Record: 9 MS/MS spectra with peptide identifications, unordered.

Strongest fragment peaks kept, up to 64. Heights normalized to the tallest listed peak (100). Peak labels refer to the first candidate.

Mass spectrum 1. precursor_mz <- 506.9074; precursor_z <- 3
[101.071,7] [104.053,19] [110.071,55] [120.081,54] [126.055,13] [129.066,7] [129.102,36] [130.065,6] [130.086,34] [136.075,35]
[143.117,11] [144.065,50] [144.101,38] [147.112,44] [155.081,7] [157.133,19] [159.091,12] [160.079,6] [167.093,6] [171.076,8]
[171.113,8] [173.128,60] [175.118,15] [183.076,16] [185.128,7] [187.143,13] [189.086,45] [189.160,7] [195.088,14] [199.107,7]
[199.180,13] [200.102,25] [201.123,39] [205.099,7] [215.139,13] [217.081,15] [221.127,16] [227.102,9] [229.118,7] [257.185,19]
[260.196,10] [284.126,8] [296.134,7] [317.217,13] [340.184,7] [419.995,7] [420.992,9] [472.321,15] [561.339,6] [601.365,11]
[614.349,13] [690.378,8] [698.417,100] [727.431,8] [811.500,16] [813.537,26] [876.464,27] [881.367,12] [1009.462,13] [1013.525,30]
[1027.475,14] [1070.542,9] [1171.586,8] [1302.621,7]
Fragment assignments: 147.11: y1, 260.20: y2, 317.22: y3, 561.34: y5, 690.38: y6, 876.46: y7, 1013.53: y8, 1070.54: y9, 1171.59: y10, 1302.62: y11, 217.08: b2, 129.10: y1-H2O, 130.09: y1-NH3, 189.09: a2, 296.13: int. TGH, 104.05: immonium M, 110.07: immonium H, 159.09: immonium W
Candidate peptides:
- DTMTGHWELMGLK 99%

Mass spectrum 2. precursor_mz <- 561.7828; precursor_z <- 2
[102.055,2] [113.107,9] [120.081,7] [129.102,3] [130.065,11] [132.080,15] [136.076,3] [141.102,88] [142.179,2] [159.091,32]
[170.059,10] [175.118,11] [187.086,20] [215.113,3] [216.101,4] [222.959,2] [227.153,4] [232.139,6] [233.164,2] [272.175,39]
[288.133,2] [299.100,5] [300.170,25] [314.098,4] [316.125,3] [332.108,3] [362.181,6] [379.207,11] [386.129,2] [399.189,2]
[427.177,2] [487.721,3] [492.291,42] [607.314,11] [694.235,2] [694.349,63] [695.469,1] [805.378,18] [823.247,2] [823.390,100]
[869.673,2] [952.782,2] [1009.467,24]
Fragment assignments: 175.12: y1, 232.14: y2, 379.21: y3, 492.29: y4, 607.31: y5, 694.35: y6, 823.39: y7, 1009.47: y8, 300.17: b2, 215.11: y2-NH3, 362.18: y3-NH3, 805.38: y7-H2O, 272.18: a2, 288.13: int. WE-CO, 314.10: int. ESD-H2O, 316.13: int. WE, 332.11: int. ESD, 102.06: immonium E, 120.08: immonium F, 159.09: immonium W
Candidate peptides:
- IWESDIFGR 99%

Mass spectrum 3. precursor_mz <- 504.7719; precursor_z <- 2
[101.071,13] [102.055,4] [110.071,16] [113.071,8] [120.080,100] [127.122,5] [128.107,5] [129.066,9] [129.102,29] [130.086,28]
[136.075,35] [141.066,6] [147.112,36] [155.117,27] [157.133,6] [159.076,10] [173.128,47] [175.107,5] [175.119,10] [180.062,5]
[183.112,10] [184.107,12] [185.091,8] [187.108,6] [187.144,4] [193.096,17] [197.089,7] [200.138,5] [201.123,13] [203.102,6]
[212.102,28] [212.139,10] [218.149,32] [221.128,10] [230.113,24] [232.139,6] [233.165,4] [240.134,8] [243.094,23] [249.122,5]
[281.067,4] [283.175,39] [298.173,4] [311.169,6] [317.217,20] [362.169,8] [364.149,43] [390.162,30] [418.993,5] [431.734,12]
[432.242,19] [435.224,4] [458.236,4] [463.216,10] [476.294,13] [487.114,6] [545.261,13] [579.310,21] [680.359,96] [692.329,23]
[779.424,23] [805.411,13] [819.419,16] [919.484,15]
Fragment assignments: 147.11: y1, 218.15: y2, 317.22: y3, 432.24: y4, 579.31: y5, 680.36: y6, 779.42: y7, 129.07: b2, 230.11: b3, 692.33: b7, 129.10: y1-H2O, 130.09: y1-NH3, 200.14: y2-H2O, 201.12: y2-NH3, 431.73: y8-H2O^2, 919.48: y9-H2O, 212.10: b3-H2O, 311.17: b4-H2O, 101.07: a2, 141.07: int. GT-H2O, 159.08: int. GT, 221.13: int. TF-CO, 249.12: int. TF, 362.17: int. FDV, 364.15: int. TFD, 463.22: int. VTFD, 120.08: immonium F
Candidate peptides:
- AGTVTFDVAK 99%

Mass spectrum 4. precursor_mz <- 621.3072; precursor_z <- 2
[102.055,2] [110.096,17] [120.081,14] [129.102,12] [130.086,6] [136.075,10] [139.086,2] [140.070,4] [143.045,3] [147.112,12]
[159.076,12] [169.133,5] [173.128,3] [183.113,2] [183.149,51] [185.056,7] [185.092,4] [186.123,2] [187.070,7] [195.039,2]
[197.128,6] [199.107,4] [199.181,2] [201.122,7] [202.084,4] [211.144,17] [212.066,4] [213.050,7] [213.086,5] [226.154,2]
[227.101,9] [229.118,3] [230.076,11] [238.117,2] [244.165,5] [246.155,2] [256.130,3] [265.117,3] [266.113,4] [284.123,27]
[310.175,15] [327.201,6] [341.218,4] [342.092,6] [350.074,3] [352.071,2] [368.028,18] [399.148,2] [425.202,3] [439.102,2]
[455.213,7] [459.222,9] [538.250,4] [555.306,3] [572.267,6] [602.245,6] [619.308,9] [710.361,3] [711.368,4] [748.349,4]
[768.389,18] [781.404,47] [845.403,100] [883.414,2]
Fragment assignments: 147.11: y1, 244.17: y2, 619.31: y5, 748.35: y6, 845.40: y7, 187.07: b2, 284.12: b3, 129.10: y1-H2O, 130.09: y1-NH3, 226.15: y2-H2O, 327.20: y3-CH4SO, 781.40: y7-CH4SO, 266.11: b3-H2O, 159.08: a2, 256.13: a3, 455.21: int. PELD, 602.25: int. PELDM[+15.9949], 102.06: immonium E
Candidate peptides:
- DAPLPELDM[+15.9949]PK 99%

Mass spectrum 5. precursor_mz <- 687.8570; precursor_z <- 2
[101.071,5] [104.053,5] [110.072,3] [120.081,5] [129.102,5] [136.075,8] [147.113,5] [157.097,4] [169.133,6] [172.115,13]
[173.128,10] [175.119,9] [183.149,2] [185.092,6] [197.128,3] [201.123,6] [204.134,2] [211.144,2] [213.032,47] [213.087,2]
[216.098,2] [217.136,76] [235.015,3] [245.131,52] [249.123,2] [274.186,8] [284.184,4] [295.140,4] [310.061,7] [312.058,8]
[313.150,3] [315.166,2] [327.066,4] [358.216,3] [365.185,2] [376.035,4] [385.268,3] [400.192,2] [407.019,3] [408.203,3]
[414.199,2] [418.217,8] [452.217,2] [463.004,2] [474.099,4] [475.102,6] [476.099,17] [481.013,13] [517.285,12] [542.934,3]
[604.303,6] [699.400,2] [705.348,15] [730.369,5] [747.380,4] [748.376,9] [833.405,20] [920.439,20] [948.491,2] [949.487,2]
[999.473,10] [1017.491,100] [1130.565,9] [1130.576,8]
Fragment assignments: 175.12: y1, 274.19: y2, 604.30: y5, 705.35: y6, 833.41: y7, 920.44: y8, 1017.49: y9, 1130.58: y10, 245.13: b2, 358.22: b3, 408.20: y7-H2O^2, 999.47: y9-H2O, 217.14: a2, 157.10: int. PS-CO, 183.15: int. LP-CO, 185.09: int. PS, 211.14: int. LP, 216.10: int. SQ, 295.14: int. PSQ-H2O, 313.15: int. PSQ, 414.20: int. PSQT, 101.07: immonium Q, 104.05: immonium M
Candidate peptides:
- MLLPSQTSNEVR 99%

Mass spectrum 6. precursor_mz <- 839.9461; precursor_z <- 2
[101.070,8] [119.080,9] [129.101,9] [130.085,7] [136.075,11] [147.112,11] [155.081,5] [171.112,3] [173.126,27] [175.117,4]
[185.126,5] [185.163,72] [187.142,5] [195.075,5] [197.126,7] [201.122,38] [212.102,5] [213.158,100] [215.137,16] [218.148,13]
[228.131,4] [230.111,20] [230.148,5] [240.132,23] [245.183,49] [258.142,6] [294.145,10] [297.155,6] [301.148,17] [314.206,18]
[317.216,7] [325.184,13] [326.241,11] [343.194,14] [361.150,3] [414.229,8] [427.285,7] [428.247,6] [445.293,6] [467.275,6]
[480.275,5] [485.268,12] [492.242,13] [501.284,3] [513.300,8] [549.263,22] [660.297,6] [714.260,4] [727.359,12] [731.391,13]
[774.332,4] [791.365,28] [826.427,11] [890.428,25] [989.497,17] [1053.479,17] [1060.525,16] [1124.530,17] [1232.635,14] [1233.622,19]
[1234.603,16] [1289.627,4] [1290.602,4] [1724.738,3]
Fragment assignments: 147.11: y1, 294.15: y2, 492.24: y4, 549.26: y5, 791.37: y7, 890.43: y8, 1053.48: y9, 1124.53: y10, 213.16: b2, 326.24: b3, 427.29: b4, 129.10: y1-H2O, 130.09: y1-NH3, 230.15: y2-CH4SO, 428.25: y4-CH4SO, 485.27: y5-CH4SO, 660.30: y6-NH3, 774.33: y7-NH3, 989.50: y9-CH4SO, 1060.53: y10-CH4SO, 1289.63: y12-CH4SO, 185.16: a2, 155.08: int. GP, 187.14: int. IT-CO, 197.13: int. IT-H2O, 212.10: int. TQ-H2O, 215.14: int. IT, 230.11: int. TQ, 301.15: int. TQA, 314.21: int. VIT, 325.18: int. ITQ-H2O, 343.19: int. ITQ, 414.23: int. ITQA, 101.07: immonium Q, 136.08: immonium Y
Candidate peptides:
- LVITQAYVNQGPTM[+15.9949]K 99%

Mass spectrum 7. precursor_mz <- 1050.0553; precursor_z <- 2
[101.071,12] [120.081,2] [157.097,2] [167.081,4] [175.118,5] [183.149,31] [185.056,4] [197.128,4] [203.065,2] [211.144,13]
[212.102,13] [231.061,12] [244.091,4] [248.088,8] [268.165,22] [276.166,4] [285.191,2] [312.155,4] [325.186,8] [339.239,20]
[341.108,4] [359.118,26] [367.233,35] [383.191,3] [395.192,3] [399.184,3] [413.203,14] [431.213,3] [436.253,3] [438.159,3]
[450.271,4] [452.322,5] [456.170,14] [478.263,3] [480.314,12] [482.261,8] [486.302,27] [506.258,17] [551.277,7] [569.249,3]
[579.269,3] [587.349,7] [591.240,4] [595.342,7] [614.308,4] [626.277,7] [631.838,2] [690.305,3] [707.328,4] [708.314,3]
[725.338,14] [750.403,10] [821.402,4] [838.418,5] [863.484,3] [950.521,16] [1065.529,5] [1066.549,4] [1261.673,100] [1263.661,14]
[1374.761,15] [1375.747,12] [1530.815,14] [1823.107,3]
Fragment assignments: 175.12: y1, 276.17: y2, 486.30: y4, 587.35: y5, 750.40: y6, 863.48: y7, 950.52: y8, 1261.67: y11, 1374.76: y12, 231.06: b2, 359.12: b3, 456.17: b4, 569.25: b5, 626.28: b6, 725.34: b7, 838.42: b8, 341.11: b3-H2O, 438.16: b4-H2O, 707.33: b7-H2O, 708.31: b7-NH3, 821.40: b8-NH3, 203.07: a2, 157.10: int. GV, 183.15: int. PI-CO, 197.13: int. PV, 211.14: int. PI, 244.09: int. DQ, 268.17: int. PIG, 312.16: int. PVD, 367.23: int. PIGV, 399.18: int. PVDS, 480.31: int. PIGVI, 101.07: immonium Q
Candidate peptides:
- DDQPIGVIPVDSIYTPITR 99%

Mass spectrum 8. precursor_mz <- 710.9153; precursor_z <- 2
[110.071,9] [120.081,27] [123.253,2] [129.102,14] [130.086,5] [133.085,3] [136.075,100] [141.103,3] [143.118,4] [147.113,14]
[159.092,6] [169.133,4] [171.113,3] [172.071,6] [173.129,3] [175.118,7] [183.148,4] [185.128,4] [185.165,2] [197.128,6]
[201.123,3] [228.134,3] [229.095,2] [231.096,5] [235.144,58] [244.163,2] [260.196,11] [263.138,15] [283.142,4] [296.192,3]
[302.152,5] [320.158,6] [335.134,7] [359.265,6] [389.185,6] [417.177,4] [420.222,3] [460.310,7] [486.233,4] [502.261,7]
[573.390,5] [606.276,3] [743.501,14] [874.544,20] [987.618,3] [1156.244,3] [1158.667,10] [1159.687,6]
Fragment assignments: 147.11: y1, 260.20: y2, 359.27: y3, 460.31: y4, 573.39: y5, 743.50: y7, 874.54: y8, 987.62: y9, 263.14: b2, 320.16: b3, 129.10: y1-H2O, 130.09: y1-NH3, 302.15: b3-H2O, 417.18: b4-NH3, 235.14: a2, 143.12: int. GL-CO, 171.11: int. GL, 172.07: int. GN, 173.13: int. TV-CO, 201.12: int. TV, 228.13: int. NL, 335.13: int. YGN, 136.08: immonium Y
Candidate peptides:
- VYGNLMGLLTVLK 99%

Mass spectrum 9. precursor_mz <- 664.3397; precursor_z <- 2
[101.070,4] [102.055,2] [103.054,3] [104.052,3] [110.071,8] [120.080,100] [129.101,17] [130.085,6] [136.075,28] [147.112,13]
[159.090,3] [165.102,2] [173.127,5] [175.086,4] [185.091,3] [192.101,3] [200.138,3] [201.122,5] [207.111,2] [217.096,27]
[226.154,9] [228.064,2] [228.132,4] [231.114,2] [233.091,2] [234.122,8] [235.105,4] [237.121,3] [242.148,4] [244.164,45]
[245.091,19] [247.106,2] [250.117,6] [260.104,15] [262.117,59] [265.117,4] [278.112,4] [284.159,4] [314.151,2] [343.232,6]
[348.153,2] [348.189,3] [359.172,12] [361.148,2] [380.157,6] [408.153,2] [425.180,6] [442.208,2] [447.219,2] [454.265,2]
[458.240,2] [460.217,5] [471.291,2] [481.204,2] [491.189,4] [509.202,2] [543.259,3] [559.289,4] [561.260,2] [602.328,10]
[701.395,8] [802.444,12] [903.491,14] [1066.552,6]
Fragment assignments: 147.11: y1, 244.16: y2, 343.23: y3, 471.29: y4, 602.33: y5, 701.40: y6, 802.44: y7, 903.49: y8, 1066.55: y9, 262.12: b2, 425.18: b3, 129.10: y1-H2O, 130.09: y1-NH3, 226.15: y2-H2O, 454.27: y4-NH3, 245.09: b2-NH3, 408.15: b3-NH3, 509.20: b4-NH3, 234.12: a2, 173.13: int. TV-CO, 200.14: int. QV-CO, 201.12: int. TV, 228.13: int. QV, 231.11: int. VM, 237.12: int. YT-CO, 247.11: int. YT-H2O, 250.12: int. NY-CO, 260.10: int. MQ, 265.12: int. YT, 278.11: int. NY, 359.17: int. VMQ, 458.24: int. VMQV, 460.22: int. TVMQ, 101.07: immonium Q, 104.05: immonium M, 120.08: immonium F, 136.08: immonium Y
Candidate peptides:
- FNYTTVMQVPK 99%

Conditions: Protein cleavage by trypsin. Instrument | Q Exactive. Peaks come from MaxQuant's processed lists, in which most multiply charged fragments are given as 1+.